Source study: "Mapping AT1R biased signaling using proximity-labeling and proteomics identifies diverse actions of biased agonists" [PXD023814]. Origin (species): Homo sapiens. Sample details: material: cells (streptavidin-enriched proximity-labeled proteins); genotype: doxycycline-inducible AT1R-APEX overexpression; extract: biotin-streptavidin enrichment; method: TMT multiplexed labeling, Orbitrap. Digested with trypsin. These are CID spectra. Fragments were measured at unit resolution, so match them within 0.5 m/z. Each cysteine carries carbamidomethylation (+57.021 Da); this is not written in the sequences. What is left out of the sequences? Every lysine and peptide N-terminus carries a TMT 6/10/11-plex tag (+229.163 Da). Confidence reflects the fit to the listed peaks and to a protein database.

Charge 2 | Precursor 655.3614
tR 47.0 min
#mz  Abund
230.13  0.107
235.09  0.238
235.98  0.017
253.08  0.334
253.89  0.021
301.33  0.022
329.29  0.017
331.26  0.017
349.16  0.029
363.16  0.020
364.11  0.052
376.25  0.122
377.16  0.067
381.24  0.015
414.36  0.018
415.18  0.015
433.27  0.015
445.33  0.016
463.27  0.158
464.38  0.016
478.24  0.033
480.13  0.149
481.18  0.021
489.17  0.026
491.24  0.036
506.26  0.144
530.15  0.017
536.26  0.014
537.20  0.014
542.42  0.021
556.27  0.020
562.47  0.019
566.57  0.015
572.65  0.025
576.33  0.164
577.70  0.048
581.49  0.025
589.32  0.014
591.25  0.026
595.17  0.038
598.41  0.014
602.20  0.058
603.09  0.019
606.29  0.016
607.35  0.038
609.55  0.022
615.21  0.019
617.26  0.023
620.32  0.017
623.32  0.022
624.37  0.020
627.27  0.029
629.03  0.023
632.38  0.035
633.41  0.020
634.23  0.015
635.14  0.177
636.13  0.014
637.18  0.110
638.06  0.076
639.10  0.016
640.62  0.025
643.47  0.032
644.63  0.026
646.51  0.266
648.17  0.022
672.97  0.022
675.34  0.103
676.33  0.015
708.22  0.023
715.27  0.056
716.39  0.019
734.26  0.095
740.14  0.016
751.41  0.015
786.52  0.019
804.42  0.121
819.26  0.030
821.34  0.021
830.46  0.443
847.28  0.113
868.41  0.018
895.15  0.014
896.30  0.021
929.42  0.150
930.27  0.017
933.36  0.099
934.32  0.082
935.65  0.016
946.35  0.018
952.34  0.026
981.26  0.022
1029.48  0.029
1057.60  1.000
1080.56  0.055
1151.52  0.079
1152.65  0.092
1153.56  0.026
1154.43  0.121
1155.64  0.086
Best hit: VCLLDVQPH - firm, 99%
Modified residues: only the fixed ones | Chemical formula: C55[13C]4H97N14[15N]O16S | Precursor error: +1.5 ppm | Matched intensity: 54% | Protein match: MAGUK p55 subfamily member 7 (MPP7, Q5T2T1) | Protein positions: 461-469 | Protein's organism: Homo sapiens | Measured neutral mass: 1308.708 Da | Peptide ends: one end was not made by the enzyme
Fragment matches: 253.08 (y2+), 480.13 (y4+), 595.17 (y5+), 708.22 (y6+), 821.34 (y7+), 981.26 (y8+), 491.24 (y8++), 489.17 (b2+), 602.20 (b3+), 715.27 (b4+), 830.46 (b5+), 929.42 (b6+), 1057.60 (b7+), 1154.43 (b8+), 235.09 (y2-H2O+), 363.16 (y3-H2O+), 364.11 (y3-NH3+), 463.27 (y4-NH3+), 804.42 (y7-NH3+), 1029.48 (a7+), 646.51 (precursor-H2O++), 464.38 (y4-NH3+ isotope), 481.18 (y4+ isotope), 603.09 (b3+ isotope), 716.39 (b4+ isotope), 930.27 (b6+ isotope)